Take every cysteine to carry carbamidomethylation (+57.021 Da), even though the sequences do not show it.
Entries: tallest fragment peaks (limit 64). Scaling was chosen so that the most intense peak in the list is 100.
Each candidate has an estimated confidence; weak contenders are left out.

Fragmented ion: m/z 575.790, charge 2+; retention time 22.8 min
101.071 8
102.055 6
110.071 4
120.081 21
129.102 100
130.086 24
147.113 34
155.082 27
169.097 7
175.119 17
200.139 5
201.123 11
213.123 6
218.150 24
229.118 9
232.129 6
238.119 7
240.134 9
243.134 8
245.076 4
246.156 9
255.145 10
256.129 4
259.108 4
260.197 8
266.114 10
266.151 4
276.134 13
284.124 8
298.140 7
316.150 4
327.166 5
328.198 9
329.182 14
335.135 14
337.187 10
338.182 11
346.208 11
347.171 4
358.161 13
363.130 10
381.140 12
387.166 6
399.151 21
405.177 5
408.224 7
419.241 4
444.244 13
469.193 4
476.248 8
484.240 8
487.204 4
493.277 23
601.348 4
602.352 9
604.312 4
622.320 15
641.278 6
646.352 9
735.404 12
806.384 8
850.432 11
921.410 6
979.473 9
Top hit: (+43.01)-KEDLEFQAK
Probability: 0.99
Alternatives: none
Modifications: carbamylation on the N-terminus
Chemical formula: C50H79N13O18
Explained intensity: 58%
Bond coverage: 8 of 8
Protein match: DNA repair protein complementing XP-C cells (XPC, Q01831)
Species: Homo sapiens
Residues whose order the peaks leave open: none
Marked peaks:
101.071 8 immonium Q
102.055 6 immonium E
110.071 4 unknown
120.081 21 immonium F
129.102 100 y1-H2O
130.086 24 y1-NH3
147.113 34 y1
155.082 27 unknown
169.097 7 unknown
175.119 17 unknown
200.139 5 y2-H2O
201.123 11 y2-NH3
213.123 6 unknown
218.150 24 y2
229.118 9 unknown
232.129 6 unknown
238.119 7 unknown
240.134 9 unknown
243.134 8 unknown
245.076 4 unknown
246.156 9 unknown
255.145 10 unknown
256.129 4 b4-H2O²⁺
259.108 4 unknown
260.197 8 unknown
266.114 10 unknown
266.151 4 unknown
276.134 13 unknown
284.124 8 b2-NH3
298.140 7 unknown
316.150 4 unknown
327.166 5 unknown
328.198 9 y3-H2O
329.182 14 y3-NH3
335.135 14 unknown
337.187 10 unknown
338.182 11 unknown
346.208 11 y3
347.171 4 int(FQA)
358.161 13 int(EDL)
363.130 10 unknown
381.140 12 unknown
387.166 6 int(EFQ-H2O)
399.151 21 b3-NH3
405.177 5 int(EFQ)
408.224 7 unknown
419.241 4 unknown
444.244 13 unknown
469.193 4 unknown
476.248 8 y4-NH3
484.240 8 unknown
487.204 4 int(EDLE)
493.277 23 y4
601.348 4 unknown
602.352 9 unknown
604.312 4 y5-H2O
622.320 15 y5
641.278 6 b5-NH3
646.352 9 unknown
735.404 12 y6
806.384 8 unknown
850.432 11 y7
921.410 6 unknown
979.473 9 y8

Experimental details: The sample derives from Homo sapiens. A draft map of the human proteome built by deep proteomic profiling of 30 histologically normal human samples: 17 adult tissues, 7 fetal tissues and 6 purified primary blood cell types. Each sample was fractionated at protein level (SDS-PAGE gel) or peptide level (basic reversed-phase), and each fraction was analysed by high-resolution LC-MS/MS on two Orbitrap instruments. Conditions of this sample: clinical group: histologically normal; time: adult; material: CD4+ T cells; extract: basic reversed-phase peptide fractionation; method: basic reversed-phase fractionation, LTQ Orbitrap Velos; fraction: 08. Cleavage enzyme: trypsin. Precursors were fragmented using HCD.